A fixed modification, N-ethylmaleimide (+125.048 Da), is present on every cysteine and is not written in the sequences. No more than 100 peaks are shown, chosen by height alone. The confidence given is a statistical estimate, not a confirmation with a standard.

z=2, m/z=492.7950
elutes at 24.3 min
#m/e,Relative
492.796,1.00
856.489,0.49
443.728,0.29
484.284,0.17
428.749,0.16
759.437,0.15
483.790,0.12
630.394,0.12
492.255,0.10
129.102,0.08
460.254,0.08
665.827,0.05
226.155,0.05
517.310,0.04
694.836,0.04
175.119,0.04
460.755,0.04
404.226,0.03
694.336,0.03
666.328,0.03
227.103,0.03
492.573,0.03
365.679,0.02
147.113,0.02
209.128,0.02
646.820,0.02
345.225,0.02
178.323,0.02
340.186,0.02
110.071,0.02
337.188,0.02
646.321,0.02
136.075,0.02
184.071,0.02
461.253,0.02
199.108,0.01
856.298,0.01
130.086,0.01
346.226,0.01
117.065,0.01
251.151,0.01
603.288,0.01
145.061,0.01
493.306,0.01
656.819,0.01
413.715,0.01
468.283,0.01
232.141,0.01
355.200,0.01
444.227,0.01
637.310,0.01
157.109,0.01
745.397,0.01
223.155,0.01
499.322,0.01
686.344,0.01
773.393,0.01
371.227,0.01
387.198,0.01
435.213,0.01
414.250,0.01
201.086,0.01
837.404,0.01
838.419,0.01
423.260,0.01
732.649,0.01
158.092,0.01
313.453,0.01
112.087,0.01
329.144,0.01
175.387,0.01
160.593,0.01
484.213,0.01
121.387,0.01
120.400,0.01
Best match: KPELLTQR [very strong]
Mods: none
Molecular formula: C43H77N13O13
Error: -0.9 ppm
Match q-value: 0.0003
Precursor neutral mass: 983.575 Da
Residues whose order the peaks leave open: T6-Q7
Peaks accounted for: y1 = 175.119, y3 = 404.226, y4 = 517.310, y5 = 630.394, y6 = 759.437, y7 = 856.489, y7²⁺ = 428.749, b2 = 226.155, b3 = 355.200, b4 = 468.283, y1-H2O = 157.109, y1-NH3 = 158.092, y3-NH3 = 387.198, b2-NH3 = 209.128, b3-H2O = 337.188, parent-H2O²⁺ = 483.790, parent-NH3²⁺ = 484.284, parent²⁺ = 492.796, int(PE-CO) = 199.108, int(PE) = 227.103, int(PEL) = 340.186, imm(R-NH3) = 112.087

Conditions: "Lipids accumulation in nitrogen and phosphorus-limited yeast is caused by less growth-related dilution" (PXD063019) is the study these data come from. Species in the dataset: Yarrowia lipolytica and Rhodotorula toruloides. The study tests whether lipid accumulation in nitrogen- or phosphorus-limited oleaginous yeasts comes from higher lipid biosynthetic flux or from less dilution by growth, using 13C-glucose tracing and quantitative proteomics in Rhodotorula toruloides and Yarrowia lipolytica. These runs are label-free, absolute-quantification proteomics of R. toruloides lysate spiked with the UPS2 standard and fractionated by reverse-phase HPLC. Sample details: strain: IFO0880; material: cells; method: label-free data-dependent acquisition, Orbitrap Fusion Lumos. Enzyme used for proteolysis: trypsin. Note that fragmentation was by HCD.